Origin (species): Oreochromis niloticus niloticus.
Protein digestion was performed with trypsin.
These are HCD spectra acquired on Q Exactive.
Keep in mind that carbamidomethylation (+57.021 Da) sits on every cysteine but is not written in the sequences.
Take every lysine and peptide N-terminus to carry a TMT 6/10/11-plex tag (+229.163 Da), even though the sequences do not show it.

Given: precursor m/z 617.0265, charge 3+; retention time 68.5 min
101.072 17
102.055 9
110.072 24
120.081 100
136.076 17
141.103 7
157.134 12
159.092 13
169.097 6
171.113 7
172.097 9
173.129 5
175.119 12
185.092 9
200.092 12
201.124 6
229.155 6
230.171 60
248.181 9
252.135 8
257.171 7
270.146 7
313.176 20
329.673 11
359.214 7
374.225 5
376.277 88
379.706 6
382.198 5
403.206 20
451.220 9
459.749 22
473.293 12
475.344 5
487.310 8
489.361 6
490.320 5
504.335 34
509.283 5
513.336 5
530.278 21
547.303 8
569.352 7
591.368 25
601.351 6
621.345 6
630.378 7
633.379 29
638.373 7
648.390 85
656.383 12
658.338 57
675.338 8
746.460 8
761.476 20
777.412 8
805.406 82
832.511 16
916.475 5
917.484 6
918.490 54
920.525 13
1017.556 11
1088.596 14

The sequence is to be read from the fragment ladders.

Precursor m/z 617.0265 at 3+ works out to 1848.058 Da neutral mass.

y-ion ladder, read starting at the C-terminus, from H2O plus a proton (19.018):
y1 376.277: +357.259 = K(+229.16)
y2 504.335: +128.058 = Q
y3 591.368: +87.033 = S
y4 648.390: +57.022 = G
y5 761.476: +113.086 = L/I
y6 832.511: +71.035 = A
Remaining mass between the last y ion and MH+: 1016.55 = a gap, not read here

The b series goes from the N-terminus, and its starting value is a proton (1.007):
b 530.278: +529.271 = tentatively H + Y, or N + W, after taking off the terminal +229.16, order unknown
b 658.338: +128.060 = Q
b 805.406: +147.068 = F
b 918.490: +113.084 = L/I
b 1017.556: +99.066 = V
b 1088.596: +71.040 = A

From these steps alone: <529.271>QFLVALGSQK. I and L are not distinguished.

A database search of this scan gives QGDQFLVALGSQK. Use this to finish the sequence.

529.271 = (+229.16)-QGD (calculated 529.270)
Total: 1848.051 Da calculated, 1848.058 Da from the precursor.

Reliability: 99%
Labelled peaks:
m/z 376.277: y1
m/z 504.335: y2
m/z 591.368: y3
m/z 648.390: y4
m/z 761.476: y5
m/z 832.511: y6
m/z 530.278: b3
m/z 658.338: b4
m/z 805.406: b5
m/z 918.490: b6
m/z 1017.556: b7
m/z 1088.596: b8
m/z 487.310: y2-17
m/z 630.378: y4-18
m/z 777.412: a5
m/z 171.113: int(VA)
m/z 101.072: immonium Q
m/z 120.081: immonium F
m/z 230.171: whole tag